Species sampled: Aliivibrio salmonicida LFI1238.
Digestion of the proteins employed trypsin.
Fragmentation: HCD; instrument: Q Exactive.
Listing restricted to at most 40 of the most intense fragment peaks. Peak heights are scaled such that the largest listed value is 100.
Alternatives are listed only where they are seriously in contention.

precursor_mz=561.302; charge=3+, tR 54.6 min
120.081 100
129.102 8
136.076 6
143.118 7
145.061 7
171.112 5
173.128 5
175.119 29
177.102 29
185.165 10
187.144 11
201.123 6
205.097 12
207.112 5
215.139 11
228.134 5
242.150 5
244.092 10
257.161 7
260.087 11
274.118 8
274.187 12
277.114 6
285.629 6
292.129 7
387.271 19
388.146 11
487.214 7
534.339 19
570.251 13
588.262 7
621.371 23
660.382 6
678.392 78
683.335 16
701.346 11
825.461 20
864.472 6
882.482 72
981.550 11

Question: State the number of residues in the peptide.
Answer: 16 residues long.

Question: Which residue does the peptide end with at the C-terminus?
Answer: R, arginine.

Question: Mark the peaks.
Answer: 175.119 y1; 274.187 y2; 387.271 y3; 534.339 y4; 621.371 y5; 678.392 y6; 825.461 y7; 882.482 y8; 981.550 y9; 145.061 b2; 260.087 b3; 388.146 b4; 487.214 b5; 588.262 b6; 701.346 b7; 257.161 y2-NH3; 660.382 y6-H2O; 864.472 y8-H2O; 570.251 b6-H2O; 683.335 b7-H2O; 173.128 internal-VT-CO; 177.102 internal-GF-CO; 187.144 internal-TL-CO; 201.123 internal-VT; 205.097 internal-GF; 215.139 internal-TL; 228.134 internal-QV; 244.092 internal-DQ; 274.118 internal-FGS-H2O; 292.129 internal-FGS; 120.081 Imm-F

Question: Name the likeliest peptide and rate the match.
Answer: SGDQVTLVGFGSFIVR, near certain, 99%

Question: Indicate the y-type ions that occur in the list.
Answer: y1, y2, y3, y4, y5, y6, y7, y8 and y9.